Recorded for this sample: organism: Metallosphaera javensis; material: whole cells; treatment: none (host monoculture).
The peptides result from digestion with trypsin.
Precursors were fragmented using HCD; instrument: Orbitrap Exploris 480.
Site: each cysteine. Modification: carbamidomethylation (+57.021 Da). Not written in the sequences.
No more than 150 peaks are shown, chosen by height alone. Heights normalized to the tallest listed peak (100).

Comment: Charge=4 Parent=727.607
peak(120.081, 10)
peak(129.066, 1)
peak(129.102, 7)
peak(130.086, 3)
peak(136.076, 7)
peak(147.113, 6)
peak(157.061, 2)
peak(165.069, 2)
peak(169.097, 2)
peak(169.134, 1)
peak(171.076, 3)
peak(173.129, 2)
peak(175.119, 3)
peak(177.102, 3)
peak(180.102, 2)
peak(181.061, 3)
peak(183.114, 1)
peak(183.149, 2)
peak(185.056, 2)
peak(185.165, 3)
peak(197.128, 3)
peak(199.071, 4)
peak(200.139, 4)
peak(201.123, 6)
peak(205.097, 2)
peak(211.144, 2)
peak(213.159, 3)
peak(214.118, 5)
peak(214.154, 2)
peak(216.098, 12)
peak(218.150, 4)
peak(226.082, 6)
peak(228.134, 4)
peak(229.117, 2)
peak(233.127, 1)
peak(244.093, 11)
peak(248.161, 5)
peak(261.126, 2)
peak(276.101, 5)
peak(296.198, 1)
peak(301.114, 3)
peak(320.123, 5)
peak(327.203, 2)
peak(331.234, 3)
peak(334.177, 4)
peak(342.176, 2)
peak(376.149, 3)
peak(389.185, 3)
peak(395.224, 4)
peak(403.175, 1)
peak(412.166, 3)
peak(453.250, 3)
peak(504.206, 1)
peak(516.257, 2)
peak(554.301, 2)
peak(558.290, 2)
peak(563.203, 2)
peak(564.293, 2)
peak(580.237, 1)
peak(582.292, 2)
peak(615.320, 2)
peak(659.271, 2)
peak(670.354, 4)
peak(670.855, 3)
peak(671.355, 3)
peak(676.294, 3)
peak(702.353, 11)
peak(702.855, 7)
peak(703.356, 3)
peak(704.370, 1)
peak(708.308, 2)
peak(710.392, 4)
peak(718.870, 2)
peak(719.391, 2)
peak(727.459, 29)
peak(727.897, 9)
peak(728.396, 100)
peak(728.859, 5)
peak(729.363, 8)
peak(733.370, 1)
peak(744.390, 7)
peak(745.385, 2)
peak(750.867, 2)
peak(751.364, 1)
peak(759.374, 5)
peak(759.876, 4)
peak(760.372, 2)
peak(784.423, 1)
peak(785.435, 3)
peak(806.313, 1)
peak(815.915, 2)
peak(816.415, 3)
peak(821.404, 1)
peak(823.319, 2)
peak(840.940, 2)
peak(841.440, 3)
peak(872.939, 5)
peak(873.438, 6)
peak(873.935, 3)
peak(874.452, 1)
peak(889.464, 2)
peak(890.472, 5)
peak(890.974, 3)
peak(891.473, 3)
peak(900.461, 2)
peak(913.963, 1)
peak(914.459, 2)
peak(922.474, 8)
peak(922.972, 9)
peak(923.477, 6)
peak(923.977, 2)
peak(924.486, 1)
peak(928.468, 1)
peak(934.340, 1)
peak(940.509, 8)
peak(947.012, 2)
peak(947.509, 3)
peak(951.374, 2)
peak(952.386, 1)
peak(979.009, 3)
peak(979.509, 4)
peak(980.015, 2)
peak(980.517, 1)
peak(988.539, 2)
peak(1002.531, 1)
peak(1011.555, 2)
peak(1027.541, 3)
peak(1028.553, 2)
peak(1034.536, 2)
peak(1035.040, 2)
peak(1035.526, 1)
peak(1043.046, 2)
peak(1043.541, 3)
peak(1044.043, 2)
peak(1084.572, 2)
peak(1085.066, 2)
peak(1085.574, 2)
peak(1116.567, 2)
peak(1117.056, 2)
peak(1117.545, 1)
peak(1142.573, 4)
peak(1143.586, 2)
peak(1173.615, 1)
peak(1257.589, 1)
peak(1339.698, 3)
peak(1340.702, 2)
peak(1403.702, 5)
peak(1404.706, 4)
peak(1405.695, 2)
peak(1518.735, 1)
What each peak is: {"147.11": "y1", "218.15": "y2", "331.23": "y3", "785.44": "y7", "900.46": "y8", "1403.70": "y12", "702.35": "y12²⁺", "759.37": "y13²⁺", "815.92": "y14²⁺", "872.94": "y15²⁺", "582.29": "y15³⁺", "244.09": "b2", "301.11": "b3", "129.10": "y1-H2O", "130.09": "y1-NH3", "200.14": "y2-H2O", "201.12": "y2-NH3", "1339.70": "y12-CH4SO", "670.35": "y12-CH4SO²⁺", "750.87": "y13-NH3²⁺", "840.94": "y15-CH4SO²⁺", "226.08": "b2-H2O", "216.10": "a2", "320.12": "internal-GFD", "342.18": "internal-NLN", "376.15": "internal-PYD", "389.19": "internal-M[+15.9949]QI", "120.08": "imm F", "136.08": "imm Y", "670.86": "y12-CH4SO²⁺ M+1", "671.36": "y12-CH4SO²⁺ M+2", "702.86": "y12²⁺ M+1", "703.36": "y12²⁺ M+2", "751.36": "y13-NH3²⁺ M+1", "759.88": "y13²⁺ M+1", "760.37": "y13²⁺ M+2", "816.42": "y14²⁺ M+1", "841.44": "y15-CH4SO²⁺ M+1", "873.44": "y15²⁺ M+1", "873.94": "y15²⁺ M+2", "1340.70": "y12-CH4SO M+1", "1404.71": "y12 M+1"}
Shortlist:
* NEGFDVM[+15.9949]QIINLNPYDKDHAM[+15.9949]VLAK [secure, 99%]
Modifications: oxidation on M7 and oxidation on M21; Elemental formula: C127H199N33O41S2; Theoretical neutral mass: 2906.3943 Da; Share of listed intensity explained: 32%; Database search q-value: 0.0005; Measured neutral mass: 2906.399 Da; Order not shown by the fragments: N1-E2, F4-I10, P14-K17, H19-V22